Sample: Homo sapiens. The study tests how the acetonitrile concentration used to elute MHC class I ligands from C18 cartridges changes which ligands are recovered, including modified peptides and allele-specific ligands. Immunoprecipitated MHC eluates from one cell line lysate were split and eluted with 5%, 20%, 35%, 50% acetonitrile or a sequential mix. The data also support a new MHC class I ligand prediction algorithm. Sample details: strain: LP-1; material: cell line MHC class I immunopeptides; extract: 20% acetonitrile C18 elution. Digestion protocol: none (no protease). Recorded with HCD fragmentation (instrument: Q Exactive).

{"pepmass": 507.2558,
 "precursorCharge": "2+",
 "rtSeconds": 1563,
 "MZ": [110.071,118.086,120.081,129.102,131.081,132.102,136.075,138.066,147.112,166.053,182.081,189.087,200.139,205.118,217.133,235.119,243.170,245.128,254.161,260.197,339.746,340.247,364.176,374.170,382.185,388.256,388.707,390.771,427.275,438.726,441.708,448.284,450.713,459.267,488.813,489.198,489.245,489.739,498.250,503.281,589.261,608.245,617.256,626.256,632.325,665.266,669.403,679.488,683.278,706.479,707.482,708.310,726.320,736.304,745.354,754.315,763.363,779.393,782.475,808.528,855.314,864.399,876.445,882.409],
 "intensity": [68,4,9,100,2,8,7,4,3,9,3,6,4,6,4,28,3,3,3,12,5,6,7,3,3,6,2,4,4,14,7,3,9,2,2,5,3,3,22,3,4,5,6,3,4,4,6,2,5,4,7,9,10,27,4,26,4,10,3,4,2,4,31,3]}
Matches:
* HPFEDGAKL (firm, 99%)
Mods: none; Monoisotopic mass: 1012.4978 Da; Precursor mass error: -0.7 ppm; Bond coverage: 8 of 8; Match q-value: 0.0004; Source protein: Cyclin-G-associated kinase (GAK, O14976); Position in protein: 261-269; Protein's organism: Homo sapiens
What each peak is:
y1 132.102
y2 260.197
y4 388.256
y5 503.281
y6 632.325
y7 779.393
y8 876.445
y8^2 438.726
b2 235.119
b3 382.185
b5 626.256
b6 683.278
b7 754.315
b8 882.409
b8^2 441.708
y2-NH3 243.170
b3-H2O 364.176
b5-H2O 608.245
b6-H2O 665.266
b7-H2O 736.304
b8-H2O 864.399
a7 726.320
parent-H2O^2 498.250
int AK 200.139
int PF-CO 217.133
int PF 245.128
int PFE 374.170
int PFED 489.198
int PFEDGA 617.256
imm. H 110.071
imm. F 120.081